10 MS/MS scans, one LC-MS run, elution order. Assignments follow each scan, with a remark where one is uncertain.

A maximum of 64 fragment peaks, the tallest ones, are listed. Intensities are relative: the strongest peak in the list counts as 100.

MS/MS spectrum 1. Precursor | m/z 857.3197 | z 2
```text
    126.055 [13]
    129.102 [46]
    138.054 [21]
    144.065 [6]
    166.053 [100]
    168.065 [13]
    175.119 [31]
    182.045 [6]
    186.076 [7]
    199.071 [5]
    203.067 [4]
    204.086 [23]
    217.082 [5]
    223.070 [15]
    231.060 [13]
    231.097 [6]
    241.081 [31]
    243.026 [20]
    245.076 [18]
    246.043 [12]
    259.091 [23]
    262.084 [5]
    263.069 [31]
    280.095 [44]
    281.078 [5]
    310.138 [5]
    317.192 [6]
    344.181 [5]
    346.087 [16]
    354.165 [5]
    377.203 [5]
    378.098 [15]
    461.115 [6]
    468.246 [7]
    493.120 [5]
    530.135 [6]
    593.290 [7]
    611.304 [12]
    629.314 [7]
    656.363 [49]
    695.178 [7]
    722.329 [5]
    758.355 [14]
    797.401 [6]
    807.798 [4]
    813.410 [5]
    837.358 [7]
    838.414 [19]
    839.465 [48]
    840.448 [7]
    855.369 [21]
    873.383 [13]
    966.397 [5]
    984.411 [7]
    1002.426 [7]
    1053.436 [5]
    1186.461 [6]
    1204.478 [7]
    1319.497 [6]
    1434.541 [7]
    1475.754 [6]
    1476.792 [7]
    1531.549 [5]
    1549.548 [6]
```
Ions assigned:
mz,ion
166.053,y1
280.095,y2
259.091,b2
629.314,b5
758.355,b6
873.383,b7
1002.426,b8
1204.478,b10
1434.541,b12
262.084,y2-H2O
263.069,y2-NH3
378.098,y3-NH3
493.120,y4-NH3
695.178,y6-NH3
241.081,b2-H2O
354.165,b3-H2O
611.304,b5-H2O
855.369,b7-H2O
984.411,b8-H2O
1531.549,b13-NH3
144.065,a1
231.097,a2
344.181,a3
199.071,int ES-H2O
203.067,int SD
217.082,int ES
231.060,int DD
245.076,int ED
346.087,int DDD
Possible identities: {"[Acetyl]-ESLKEEDESDDDNM[Oxidation]": "favoured, 80%"}

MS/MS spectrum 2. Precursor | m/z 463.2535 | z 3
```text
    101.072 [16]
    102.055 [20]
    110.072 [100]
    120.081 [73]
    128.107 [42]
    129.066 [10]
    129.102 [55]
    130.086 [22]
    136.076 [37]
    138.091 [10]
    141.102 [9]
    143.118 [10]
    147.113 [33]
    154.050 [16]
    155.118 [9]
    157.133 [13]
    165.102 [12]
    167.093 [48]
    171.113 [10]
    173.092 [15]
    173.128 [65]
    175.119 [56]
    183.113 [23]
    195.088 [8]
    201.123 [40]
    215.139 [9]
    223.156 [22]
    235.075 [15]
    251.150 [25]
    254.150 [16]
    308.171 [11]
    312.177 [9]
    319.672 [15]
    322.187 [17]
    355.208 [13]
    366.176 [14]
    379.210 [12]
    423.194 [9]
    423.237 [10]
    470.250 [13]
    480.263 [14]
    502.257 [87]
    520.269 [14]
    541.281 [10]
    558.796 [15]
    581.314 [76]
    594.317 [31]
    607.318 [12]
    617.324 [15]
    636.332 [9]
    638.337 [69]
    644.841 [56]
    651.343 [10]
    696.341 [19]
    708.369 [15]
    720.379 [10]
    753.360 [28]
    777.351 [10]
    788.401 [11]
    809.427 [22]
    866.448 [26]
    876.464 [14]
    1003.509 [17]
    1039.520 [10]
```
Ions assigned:
mz,ion
175.119,y1
470.250,y3
541.281,y4
638.337,y5
319.672,y5++
753.360,y6
866.448,y7
1003.509,y8
502.257,y8++
558.796,y9++
594.317,y10++
644.841,y11++
201.123,b2
607.318,b11++
636.332,y11-NH3++
183.113,b2-H2O
254.150,b3-H2O
173.128,a2
173.092,int TA
223.156,int IH-CO
251.150,int IH
322.187,int AIH
366.176,int HID
423.237,int TAIH
110.072,H immonium
Possible identities: {"VTAIHIDPATH[Carbamidomethyl]R": "uncertain, 55%"}

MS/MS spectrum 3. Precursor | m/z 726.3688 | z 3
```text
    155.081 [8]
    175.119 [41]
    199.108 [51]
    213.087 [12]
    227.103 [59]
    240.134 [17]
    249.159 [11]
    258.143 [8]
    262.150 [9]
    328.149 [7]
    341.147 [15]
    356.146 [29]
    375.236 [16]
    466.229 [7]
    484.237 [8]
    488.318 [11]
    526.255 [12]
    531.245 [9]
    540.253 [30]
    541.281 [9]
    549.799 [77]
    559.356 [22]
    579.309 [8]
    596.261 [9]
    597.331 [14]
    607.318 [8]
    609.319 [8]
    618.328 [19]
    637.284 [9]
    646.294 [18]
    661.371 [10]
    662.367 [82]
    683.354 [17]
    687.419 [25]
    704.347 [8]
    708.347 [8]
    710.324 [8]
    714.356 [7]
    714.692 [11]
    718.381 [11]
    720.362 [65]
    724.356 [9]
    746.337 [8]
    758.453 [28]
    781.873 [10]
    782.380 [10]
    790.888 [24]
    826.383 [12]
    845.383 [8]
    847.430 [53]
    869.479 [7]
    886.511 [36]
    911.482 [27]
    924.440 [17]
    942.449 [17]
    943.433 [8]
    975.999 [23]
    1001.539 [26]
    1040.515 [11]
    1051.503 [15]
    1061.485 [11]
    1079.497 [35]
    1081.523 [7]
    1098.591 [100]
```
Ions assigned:
mz,ion
175.119,y1
262.150,y2
375.236,y3
488.318,y4
559.356,y5
687.419,y6
758.453,y7
886.511,y8
1001.539,y9
1098.591,y10
549.799,y10++
618.328,y11++
790.888,y14++
847.430,y15++
911.482,y16++
975.999,y17++
227.103,b2
356.146,b3
484.237,b4
942.449,b8
1079.497,b9
540.253,b9++
646.294,b11++
710.324,b12++
845.383,b15++
869.479,y8-NH3
541.281,y10-NH3++
609.319,y11-H2O++
782.380,y14-NH3++
466.229,b4-H2O
579.309,b5-H2O
924.440,b8-H2O
1061.485,b9-H2O
531.245,b9-H2O++
637.284,b11-H2O++
199.108,a2
328.149,a3
1051.503,a9
720.362,precursor-H2O+++
213.087,int PD
240.134,int EK-H2O
258.143,int EK
341.147,int PDQ
Possible identities: {"[Delta:H(2)C(2)]-EAEKLESEHPDQAQAILSR": "probable, 85%"}
Cleavages seen: 15 of 18

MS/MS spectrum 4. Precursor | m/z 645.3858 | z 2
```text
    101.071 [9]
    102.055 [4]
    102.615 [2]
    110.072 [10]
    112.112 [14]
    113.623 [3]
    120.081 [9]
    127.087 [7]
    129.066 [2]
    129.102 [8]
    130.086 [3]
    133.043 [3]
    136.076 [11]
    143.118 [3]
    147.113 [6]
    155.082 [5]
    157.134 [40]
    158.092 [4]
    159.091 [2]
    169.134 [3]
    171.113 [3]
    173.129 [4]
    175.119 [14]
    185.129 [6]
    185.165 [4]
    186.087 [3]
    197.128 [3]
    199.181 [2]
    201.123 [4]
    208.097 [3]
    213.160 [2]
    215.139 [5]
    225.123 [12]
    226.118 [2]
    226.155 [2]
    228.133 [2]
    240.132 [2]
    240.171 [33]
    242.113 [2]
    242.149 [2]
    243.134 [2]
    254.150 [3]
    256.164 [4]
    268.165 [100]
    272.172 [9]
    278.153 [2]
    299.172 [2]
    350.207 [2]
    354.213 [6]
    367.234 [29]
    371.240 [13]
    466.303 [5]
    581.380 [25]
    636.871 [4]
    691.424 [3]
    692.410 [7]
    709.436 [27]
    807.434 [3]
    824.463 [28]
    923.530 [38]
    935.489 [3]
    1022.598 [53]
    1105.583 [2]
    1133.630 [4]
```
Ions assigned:
mz,ion
175.119,y1
371.240,y3
581.380,y5
709.436,y6
824.463,y7
923.530,y8
1022.598,y9
268.165,b2
367.234,b3
466.303,b4
158.092,y1-NH3
354.213,y3-NH3
692.410,y6-NH3
807.434,y7-NH3
1133.630,y10-NH3
350.207,b3-NH3
112.112,a1
240.171,a2
636.871,precursor-NH3++
169.134,int PV-CO
197.128,int PV
226.118,int QP
228.133,int QV
101.071,Q immonium
Possible identities: {"[Delta:H(2)C(2)]-LQVVDQPLPVR": "probable, 85%"}
Cleavages seen: 7 of 10

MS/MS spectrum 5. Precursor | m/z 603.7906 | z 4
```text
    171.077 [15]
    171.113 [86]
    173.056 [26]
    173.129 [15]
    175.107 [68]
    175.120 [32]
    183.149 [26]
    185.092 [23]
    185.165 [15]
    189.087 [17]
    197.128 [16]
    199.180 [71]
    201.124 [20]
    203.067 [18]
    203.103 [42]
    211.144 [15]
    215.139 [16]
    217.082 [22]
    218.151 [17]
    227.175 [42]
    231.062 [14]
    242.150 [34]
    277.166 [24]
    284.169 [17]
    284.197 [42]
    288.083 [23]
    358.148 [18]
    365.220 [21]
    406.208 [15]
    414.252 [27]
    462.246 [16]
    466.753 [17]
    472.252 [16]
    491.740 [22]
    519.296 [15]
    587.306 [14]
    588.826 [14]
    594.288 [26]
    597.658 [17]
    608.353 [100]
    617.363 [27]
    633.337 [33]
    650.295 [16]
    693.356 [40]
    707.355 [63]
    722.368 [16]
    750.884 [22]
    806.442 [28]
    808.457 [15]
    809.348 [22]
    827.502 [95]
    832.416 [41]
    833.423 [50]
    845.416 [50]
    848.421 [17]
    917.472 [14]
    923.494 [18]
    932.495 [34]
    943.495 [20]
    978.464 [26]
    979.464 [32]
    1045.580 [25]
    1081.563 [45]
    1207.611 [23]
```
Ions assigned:
mz,ion
218.151,y2
365.220,y3
594.288,y5
693.356,y6
806.442,y7
943.495,y8
472.252,y8++
1207.611,y10
722.368,y12++
750.884,y13++
832.416,y14++
917.472,y16++
203.103,b2
201.124,y2-NH3
185.092,b2-H2O
175.107,a2
288.083,int DGD
358.148,int YGH
Possible identities: {"TTDGDSGIYGHVTYHIVNDFAK with an M+2 precursor": "secure, 99%"}
Cleavages seen: 12 of 21

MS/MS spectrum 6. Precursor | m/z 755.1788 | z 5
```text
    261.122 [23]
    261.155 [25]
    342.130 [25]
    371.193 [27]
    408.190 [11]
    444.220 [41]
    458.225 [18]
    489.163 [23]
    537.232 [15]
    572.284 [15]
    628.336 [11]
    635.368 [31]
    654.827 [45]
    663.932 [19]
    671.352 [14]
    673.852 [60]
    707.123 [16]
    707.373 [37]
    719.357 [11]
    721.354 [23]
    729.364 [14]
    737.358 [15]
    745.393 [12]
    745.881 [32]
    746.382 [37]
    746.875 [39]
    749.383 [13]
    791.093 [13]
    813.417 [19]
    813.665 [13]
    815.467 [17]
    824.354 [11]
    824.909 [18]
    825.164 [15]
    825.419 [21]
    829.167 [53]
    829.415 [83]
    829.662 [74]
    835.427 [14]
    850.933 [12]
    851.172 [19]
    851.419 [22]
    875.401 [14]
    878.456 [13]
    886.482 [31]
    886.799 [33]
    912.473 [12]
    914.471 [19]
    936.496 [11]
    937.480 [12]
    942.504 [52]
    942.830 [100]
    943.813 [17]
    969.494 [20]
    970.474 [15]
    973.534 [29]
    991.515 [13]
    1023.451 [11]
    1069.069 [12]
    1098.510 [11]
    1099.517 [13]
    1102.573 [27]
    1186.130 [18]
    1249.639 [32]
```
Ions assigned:
mz,ion
444.220,y4
572.284,y5
671.352,y6
914.471,y8
746.875,y13++
912.473,y16++
1069.069,y19++
1186.130,y21++
791.093,y21+++
886.482,y24+++
942.504,y26+++
991.515,y27+++
371.193,b3
458.225,b4
342.130,int PED
489.163,int PEDM[Oxidation]
942.830,y26+++ 13C
Possible identities: {"LQESPEDM[Oxidation]PAGQTPHTVILFAHNDLVDKVQPGDR with an M+1 precursor": "probable, 85%"}
Cleavages seen: 13 of 33

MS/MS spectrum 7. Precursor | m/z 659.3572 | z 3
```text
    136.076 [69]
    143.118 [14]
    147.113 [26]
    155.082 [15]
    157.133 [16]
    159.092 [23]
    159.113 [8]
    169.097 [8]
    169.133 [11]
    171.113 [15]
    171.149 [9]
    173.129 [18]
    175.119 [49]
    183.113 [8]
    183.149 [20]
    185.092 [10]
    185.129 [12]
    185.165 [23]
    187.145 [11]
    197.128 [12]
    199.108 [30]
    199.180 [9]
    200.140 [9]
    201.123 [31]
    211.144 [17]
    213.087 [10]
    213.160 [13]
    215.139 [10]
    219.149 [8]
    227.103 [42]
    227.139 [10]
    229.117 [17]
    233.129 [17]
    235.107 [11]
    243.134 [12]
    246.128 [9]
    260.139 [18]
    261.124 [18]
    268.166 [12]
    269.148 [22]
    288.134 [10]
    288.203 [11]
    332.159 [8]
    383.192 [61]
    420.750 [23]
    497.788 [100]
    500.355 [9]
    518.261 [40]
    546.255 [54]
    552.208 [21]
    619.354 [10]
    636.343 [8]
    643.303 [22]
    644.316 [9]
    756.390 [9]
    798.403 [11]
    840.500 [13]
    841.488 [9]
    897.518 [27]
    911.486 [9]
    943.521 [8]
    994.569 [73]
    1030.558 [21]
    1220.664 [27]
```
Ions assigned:
mz,ion
175.119,y1
288.203,y2
500.355,y4
840.500,y7
420.750,y7++
897.518,y8
994.569,y9
497.788,y9++
1220.664,y11
269.148,b2
383.192,b3
546.255,b4
643.303,b5
756.390,b6
518.261,a4
155.082,int PG
183.149,int PI-CO
185.165,int VL-CO
199.108,int PE-CO
201.123,int EV-CO
211.144,int PI
213.160,int VL
227.103,int PE
229.117,int EV
233.129,int YP-CO
261.124,int YP
136.076,Y immonium
Possible identities: {"[Delta:H(2)C(2)]-LENYPIPEPGPNEVLLR": "probable, 90%"}
Cleavages seen: 11 of 16

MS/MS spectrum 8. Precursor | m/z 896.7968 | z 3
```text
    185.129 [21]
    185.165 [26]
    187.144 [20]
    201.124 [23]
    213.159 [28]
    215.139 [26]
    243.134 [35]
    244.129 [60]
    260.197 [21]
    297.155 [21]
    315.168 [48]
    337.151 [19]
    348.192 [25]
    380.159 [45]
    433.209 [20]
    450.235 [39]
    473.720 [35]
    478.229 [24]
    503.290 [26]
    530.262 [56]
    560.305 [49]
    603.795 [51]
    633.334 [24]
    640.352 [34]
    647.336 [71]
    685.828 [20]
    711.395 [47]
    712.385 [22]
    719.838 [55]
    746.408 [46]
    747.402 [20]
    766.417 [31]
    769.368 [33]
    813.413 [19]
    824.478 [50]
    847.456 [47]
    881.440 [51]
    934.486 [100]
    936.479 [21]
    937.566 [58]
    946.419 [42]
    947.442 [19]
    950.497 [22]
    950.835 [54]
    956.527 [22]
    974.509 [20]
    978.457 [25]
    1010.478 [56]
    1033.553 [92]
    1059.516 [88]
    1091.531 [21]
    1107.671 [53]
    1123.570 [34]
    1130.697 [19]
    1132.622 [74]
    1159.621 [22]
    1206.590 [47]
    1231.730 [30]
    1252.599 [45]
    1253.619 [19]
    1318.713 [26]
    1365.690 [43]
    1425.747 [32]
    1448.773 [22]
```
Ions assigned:
mz,ion
260.197,y2
503.290,y4
560.305,y5
647.336,y6
746.408,y7
847.456,y8
934.486,y9
1033.553,y10
1132.622,y11
1318.713,y13
473.720,b8++
1059.516,b9
530.262,b9++
1206.590,b10
603.795,b10++
315.168,y6-H2O++
719.838,b12-H2O++
769.368,b13-H2O++
185.129,int LA
201.124,int TV
215.139,int EL-CO
243.134,int EL
244.129,int VSG
Possible identities: {"EEM[Oxidation]RELAALFYSVVVSTVSGNELK with an M+1 precursor": "secure, 99%"}
Cleavages seen: 13 of 23

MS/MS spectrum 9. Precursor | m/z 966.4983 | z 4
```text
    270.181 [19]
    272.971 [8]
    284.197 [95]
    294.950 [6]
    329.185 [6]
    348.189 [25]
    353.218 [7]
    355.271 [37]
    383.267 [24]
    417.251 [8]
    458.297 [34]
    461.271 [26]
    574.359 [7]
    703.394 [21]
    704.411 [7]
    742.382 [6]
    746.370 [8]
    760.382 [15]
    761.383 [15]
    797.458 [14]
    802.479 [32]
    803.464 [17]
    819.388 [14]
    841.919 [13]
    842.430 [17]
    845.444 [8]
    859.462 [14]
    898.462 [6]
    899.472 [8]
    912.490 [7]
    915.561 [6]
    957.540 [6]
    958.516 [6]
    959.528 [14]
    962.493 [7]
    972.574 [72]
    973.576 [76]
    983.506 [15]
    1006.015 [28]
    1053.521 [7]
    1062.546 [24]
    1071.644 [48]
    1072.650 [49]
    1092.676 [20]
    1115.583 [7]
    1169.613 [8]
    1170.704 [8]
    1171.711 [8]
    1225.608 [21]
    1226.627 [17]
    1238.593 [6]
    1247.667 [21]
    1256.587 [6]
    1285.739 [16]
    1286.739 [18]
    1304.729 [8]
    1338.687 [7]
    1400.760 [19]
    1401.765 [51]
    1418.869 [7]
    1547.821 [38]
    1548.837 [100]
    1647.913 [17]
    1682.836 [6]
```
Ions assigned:
mz,ion
458.297,y4
797.458,y7
912.490,y8
983.506,y9
1225.608,y11
1338.687,y12
1682.836,y15
841.919,y15++
898.462,y16++
962.493,y17++
1006.015,y18++
1062.546,y19++
1169.613,y21++
1247.667,y23++
819.388,b7
Possible identities: {"FLQDSVEYC[Carbamidomethyl]IIGVTILSQLTNEINQADTTHPLTK with an M+1 precursor": "probable, 90%"}
Cleavages seen: 14 of 33

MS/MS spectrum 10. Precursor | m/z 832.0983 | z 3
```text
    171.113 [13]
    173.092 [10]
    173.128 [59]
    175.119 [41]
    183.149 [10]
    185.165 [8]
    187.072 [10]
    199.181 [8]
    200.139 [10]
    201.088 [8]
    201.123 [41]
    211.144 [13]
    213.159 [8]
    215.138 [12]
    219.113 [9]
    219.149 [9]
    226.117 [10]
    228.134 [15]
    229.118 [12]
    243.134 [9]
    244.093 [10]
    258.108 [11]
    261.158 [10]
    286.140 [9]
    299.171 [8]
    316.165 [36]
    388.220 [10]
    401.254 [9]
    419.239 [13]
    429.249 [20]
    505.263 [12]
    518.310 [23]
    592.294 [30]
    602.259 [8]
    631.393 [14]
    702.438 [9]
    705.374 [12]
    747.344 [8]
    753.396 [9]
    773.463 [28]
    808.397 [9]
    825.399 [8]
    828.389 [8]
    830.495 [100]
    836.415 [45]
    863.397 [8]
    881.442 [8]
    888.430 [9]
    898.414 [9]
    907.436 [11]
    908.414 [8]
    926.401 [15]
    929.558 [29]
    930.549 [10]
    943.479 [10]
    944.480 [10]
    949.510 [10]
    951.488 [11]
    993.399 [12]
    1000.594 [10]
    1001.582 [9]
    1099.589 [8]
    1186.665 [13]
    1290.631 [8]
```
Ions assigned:
mz,ion
175.119,y1
419.239,y3
518.310,y4
631.393,y5
702.438,y6
773.463,y7
830.495,y8
929.558,y9
1000.594,y10
1186.665,y12
219.113,b2
316.165,b3
429.249,b4
907.436,b8
401.254,a4
228.134,int AVG
258.108,int DAA
286.140,int VDA
299.171,int AAVG
Possible identities: {"AFPLPM[Oxidation]SFGQDVDAAVGAALVMLR with an M+2 precursor": "probable, 90%", "AFPLPM[Oxidation]SFGQ[Deamidated]DVDAAVGAALVMLR with an M+1 precursor": "outside chance, 5%"}
Deamidation and a 13C precursor both add about 1 Da.
Cleavages seen: 14 of 23

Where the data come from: Organism of origin: Homo sapiens. Cleavage enzyme: trypsin. Which instrument and fragmentation? Q Exactive Plus and HCD.